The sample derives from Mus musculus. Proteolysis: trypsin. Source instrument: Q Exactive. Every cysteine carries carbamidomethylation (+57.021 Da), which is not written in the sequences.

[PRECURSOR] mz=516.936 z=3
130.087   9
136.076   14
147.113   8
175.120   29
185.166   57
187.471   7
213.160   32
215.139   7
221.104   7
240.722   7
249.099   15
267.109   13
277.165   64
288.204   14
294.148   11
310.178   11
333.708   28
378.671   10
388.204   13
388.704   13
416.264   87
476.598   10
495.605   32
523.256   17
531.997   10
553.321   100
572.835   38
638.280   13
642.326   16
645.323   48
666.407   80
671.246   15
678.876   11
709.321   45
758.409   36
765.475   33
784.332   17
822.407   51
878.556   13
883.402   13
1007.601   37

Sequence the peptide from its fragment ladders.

Neutral mass 1547.786 Da (precursor m/z 516.936, 3+).

The y-ion series, read from the C-terminus, with a start of 19.018 (water plus a proton):
y1 175.120: +156.102 = R
y2 288.204: +113.084 = L/I
y3 416.264: +128.060 = Q
y4 553.321: +137.057 = H
y5 666.407: +113.086 = L/I
y6 765.475: +99.068 = V
y7 878.556: +113.081 = L/I
y8 1007.601: +129.045 = E
Difference between MH+ and the last y ion: 541.19 = an open gap

Take a proton (1.007) as the start and read the b series from the N-terminus:
b 671.246: +670.239 = an open gap
b 784.332: +113.086 = L/I
b 883.402: +99.070 = V

Reading, N- to C-terminus: (541.19 Da)ELVLHQLR (unresolved stretches are given as masses). L stands for leucine or isoleucine, which have the same mass.

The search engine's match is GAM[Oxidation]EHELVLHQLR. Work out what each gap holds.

541.19 Da is GAM[Oxidation]EH, whose residues add up to 541.195.
Whole peptide: calculated 1547.788 Da, measured 1547.786.

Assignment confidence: 99%
Peak annotations: 175.120 y1; 185.166 int LV-CO; 213.160 int LV; 249.099 int EH-H2O; 267.109 int EH; 277.165 y4²⁺; 288.204 y2; 333.708 y5²⁺; 416.264 y3; 495.605 precursor-CH4SO³⁺; 553.321 y4; 572.835 y9²⁺; 666.407 y5; 671.246 b6; 765.475 y6; 784.332 b7; 878.556 y7; 883.402 b8; 1007.601 y8